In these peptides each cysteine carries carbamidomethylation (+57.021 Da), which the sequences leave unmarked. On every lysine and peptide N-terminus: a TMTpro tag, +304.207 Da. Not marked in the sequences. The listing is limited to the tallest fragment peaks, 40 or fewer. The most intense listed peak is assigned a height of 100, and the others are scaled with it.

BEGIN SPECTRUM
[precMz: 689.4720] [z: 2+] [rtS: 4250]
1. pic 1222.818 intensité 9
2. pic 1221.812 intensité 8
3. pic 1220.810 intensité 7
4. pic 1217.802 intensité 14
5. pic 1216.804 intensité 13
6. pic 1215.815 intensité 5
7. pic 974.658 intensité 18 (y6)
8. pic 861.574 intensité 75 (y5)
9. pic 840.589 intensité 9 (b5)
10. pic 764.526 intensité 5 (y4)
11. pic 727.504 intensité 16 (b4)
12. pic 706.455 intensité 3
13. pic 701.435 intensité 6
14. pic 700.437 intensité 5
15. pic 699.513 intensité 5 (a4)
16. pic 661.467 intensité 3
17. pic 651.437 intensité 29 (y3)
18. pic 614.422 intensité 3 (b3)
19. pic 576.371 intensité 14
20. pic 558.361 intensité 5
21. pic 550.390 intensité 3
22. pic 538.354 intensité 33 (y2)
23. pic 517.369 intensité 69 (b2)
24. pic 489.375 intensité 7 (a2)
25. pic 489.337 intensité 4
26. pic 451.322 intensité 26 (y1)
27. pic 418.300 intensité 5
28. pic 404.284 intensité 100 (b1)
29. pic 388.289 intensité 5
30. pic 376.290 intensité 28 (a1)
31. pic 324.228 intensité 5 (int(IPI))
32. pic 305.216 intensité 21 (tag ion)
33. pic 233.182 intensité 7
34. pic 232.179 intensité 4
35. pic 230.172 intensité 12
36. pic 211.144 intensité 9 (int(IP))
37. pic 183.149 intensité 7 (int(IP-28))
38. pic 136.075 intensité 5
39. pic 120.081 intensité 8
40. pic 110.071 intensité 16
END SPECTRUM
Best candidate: VIPIISK (50%); VIPLISK (50%)
I/L variants: identical fragment masses.

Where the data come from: The specimen is from Homo sapiens. Recorded for this sample: material: cells. Proteins were subjected to digestion with trypsin. The peptide ions were fragmented by HCD.